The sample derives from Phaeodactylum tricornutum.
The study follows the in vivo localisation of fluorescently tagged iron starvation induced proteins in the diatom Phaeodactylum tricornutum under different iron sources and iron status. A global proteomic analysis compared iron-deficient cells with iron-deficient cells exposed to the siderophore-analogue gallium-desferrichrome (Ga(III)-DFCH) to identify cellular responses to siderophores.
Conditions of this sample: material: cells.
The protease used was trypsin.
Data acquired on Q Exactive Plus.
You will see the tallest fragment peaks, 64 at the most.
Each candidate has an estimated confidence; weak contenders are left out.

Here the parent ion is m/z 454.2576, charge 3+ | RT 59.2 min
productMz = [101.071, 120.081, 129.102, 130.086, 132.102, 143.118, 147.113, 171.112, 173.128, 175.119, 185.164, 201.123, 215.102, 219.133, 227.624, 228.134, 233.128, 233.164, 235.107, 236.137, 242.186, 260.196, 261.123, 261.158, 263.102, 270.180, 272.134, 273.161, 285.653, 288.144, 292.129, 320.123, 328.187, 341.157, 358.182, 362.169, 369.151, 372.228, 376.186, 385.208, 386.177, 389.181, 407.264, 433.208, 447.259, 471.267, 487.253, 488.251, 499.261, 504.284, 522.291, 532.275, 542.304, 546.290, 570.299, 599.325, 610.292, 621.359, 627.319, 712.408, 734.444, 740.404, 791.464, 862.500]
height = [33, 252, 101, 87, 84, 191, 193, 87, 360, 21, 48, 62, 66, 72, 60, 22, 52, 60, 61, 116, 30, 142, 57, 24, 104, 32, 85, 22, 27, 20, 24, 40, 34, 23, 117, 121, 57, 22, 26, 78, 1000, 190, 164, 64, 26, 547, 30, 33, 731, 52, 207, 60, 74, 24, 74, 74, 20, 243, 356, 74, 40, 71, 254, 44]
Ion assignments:
| m/z | ion |
|---|---|
| 147.113 | y1 |
| 260.196 | y2 |
| 407.264 | y3 |
| 522.291 | y4 |
| 621.359 | y5 |
| 734.444 | y6 |
| 791.464 | y7 |
| 862.500 | y8 |
| 272.134 | b2 |
| 386.177 | b3 |
| 499.261 | b4 |
| 570.299 | b5 |
| 285.653 | b5 2+ |
| 627.319 | b6 |
| 740.404 | b7 |
| 129.102 | y1-H2O |
| 130.086 | y1-NH3 |
| 242.186 | y2-H2O |
| 504.284 | y4-H2O |
| 369.151 | b3-NH3 |
| 610.292 | b6-NH3 |
| 358.182 | a3 |
| 471.267 | a4 |
| 542.304 | a5 |
| 599.325 | a6 |
| 712.408 | a7 |
| 143.118 | int. GL-CO |
| 171.112 | int. GL |
| 215.102 | int. VD |
| 228.134 | int. NI |
| 233.164 | int. FL-CO |
| 235.107 | int. DF-CO |
| 261.158 | int. FL |
| 263.102 | int. DF |
| 270.180 | int. GLV |
| 328.187 | int. LVD |
| 362.169 | int. VDF |
| 376.186 | int. DFL |
| 385.208 | int. GLVD |
| 120.081 | imm F |
Sequence: RDNIAGLVDFLK 0.99
Modified residues: none; Calculated mass: 1359.7510 Da; Mass error: -0.1 ppm; Matched intensity: 80%; Bond coverage: 10 of 11; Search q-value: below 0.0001; Source protein: Photosystem II extrinsic protein V (psbV, A0T0C6)